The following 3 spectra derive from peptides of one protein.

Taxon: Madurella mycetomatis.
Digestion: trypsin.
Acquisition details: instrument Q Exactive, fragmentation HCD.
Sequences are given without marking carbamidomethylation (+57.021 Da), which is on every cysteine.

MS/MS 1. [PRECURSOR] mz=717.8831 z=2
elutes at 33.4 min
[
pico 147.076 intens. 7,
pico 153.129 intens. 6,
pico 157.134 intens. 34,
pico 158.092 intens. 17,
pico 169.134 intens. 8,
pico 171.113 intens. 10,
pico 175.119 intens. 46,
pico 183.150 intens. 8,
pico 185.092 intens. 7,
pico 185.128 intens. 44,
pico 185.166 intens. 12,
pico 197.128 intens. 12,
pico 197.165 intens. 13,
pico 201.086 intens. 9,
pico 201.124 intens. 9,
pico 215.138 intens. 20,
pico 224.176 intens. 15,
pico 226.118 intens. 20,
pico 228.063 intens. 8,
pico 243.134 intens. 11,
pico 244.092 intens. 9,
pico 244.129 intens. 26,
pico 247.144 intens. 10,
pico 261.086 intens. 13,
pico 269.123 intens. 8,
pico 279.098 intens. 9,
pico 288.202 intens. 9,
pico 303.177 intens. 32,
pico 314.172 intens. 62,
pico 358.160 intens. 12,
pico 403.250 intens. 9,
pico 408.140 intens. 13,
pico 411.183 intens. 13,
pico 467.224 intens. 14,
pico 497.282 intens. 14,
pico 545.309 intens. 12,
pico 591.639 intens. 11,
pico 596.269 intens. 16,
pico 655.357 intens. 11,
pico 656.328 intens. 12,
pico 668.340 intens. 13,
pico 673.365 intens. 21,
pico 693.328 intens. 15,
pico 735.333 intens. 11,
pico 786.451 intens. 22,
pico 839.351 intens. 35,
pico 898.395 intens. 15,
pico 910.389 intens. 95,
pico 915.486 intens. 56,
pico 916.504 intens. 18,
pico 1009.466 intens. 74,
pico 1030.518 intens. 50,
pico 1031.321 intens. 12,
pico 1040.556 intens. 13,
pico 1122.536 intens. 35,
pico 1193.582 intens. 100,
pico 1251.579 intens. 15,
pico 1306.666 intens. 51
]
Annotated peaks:
175.119  y1 +R
303.177  y2 +Q
545.309  y4 +LE
673.365  y5 +Q
786.451  y6 +L
915.486  y7 +E
1030.518  y8 +D
1193.582  y9 +Y
1306.666  y10 +L
158.092  y1-NH3
655.357  y5-H2O
224.176  b2-H2O
358.160  internal DEL
408.140  internal YDE
Peptide call: KLYDELQLEQR, 99%

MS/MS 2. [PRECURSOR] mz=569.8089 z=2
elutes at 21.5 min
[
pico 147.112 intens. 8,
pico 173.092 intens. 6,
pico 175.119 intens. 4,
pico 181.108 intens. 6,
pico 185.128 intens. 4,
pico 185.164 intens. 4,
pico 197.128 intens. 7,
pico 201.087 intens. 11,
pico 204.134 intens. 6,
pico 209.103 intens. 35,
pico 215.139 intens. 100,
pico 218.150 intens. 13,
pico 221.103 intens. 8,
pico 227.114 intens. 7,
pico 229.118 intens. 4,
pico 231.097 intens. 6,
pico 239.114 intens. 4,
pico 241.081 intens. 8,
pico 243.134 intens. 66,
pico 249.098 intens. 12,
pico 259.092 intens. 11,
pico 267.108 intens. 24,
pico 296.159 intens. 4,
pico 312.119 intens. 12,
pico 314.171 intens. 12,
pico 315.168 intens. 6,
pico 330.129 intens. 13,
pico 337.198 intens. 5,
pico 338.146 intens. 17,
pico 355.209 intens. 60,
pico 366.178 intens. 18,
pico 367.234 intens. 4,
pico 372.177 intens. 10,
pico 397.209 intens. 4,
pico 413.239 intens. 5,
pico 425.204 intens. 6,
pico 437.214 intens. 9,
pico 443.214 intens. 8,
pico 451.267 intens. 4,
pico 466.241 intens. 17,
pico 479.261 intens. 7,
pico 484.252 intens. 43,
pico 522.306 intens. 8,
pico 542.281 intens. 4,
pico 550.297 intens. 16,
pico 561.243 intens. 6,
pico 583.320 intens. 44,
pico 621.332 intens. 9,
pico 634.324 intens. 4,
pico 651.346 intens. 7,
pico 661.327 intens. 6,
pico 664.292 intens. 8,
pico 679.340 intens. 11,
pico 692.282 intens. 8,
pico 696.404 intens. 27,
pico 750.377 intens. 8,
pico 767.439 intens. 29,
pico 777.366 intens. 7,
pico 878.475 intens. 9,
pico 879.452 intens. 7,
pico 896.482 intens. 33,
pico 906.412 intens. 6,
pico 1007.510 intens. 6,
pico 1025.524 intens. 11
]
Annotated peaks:
147.112  y1 +K
218.150  y2 +A
355.209  y3 +H
484.252  y4 +E
583.320  y5 +V
696.404  y6 +L
767.439  y7 +A
896.482  y8 +E
1025.524  y9 +E
243.134  b2 +LE
372.177  b3 +E
443.214  b4 +A
337.198  y3-H2O
466.241  y4-H2O
878.475  y8-H2O
879.452  y8-NH3
1007.510  y9-H2O
425.204  b4-H2O
215.139  a2
173.092  internal EA-CO
181.108  internal HA-CO
185.128  internal AL
201.087  internal EA
209.103  internal HA
229.118  internal VE
231.097  internal EE-CO
239.114  internal EH-CO
241.081  internal EE-H2O
249.098  internal EH-H2O
259.092  internal EE
267.108  internal EH
296.159  internal EAL-H2O
312.119  internal EEA-H2O
314.171  internal EAL
330.129  internal EEA
338.146  internal EHA
366.178  internal VEH
413.239  internal EALV
437.214  internal VEHA
479.261  internal LVEH
Peptide call: LEEALVEHAK, 99%

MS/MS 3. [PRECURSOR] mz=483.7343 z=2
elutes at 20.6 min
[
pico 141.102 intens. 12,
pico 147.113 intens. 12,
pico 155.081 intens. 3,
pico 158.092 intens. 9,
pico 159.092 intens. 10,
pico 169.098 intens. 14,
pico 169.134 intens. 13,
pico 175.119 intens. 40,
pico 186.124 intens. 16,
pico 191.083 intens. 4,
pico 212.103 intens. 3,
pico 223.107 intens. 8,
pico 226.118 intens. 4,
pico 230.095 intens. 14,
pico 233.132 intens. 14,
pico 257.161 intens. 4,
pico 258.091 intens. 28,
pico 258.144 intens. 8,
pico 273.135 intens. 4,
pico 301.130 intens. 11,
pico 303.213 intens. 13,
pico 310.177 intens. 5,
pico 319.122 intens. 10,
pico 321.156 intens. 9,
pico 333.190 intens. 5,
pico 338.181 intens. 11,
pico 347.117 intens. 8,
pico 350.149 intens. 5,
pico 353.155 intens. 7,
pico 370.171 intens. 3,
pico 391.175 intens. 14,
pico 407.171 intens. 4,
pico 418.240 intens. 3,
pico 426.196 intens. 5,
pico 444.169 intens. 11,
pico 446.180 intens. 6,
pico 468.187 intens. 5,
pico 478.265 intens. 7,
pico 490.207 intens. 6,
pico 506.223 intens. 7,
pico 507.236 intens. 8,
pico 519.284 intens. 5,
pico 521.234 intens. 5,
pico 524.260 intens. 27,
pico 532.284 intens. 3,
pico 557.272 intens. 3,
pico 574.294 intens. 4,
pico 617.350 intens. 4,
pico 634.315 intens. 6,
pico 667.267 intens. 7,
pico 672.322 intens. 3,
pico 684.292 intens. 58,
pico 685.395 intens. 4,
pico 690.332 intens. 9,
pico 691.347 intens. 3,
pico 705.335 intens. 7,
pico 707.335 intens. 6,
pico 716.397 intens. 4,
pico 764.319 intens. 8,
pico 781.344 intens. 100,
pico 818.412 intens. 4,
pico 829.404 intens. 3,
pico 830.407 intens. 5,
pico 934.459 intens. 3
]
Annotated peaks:
175.119  y1 +R
338.181  y2 +Y
524.260  y3 +W
684.292  y4 +C
781.344  y5 +P
391.175  y5(2+)
186.124  b2 +GK
158.092  y1-NH3
321.156  y2-NH3
507.236  y3-NH3
667.267  y4-NH3
764.319  y5-NH3
169.098  b2-NH3
230.095  internal PC-CO
258.091  internal PC
319.122  internal CW-CO
347.117  internal CW
350.149  internal WY
444.169  internal PCW
159.092  imm. W
Peptide call: GKPCWYR, 99%

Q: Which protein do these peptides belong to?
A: Farnesyl pyrophosphate synthase (MMYC01_203639, A0A175W5H8).

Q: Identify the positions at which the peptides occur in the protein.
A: LEEALVEHAK (17-26), GKPCWYR (106-112), KLYDELQLEQR (295-305).

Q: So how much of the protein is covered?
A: 28 out of 347 residues (8%).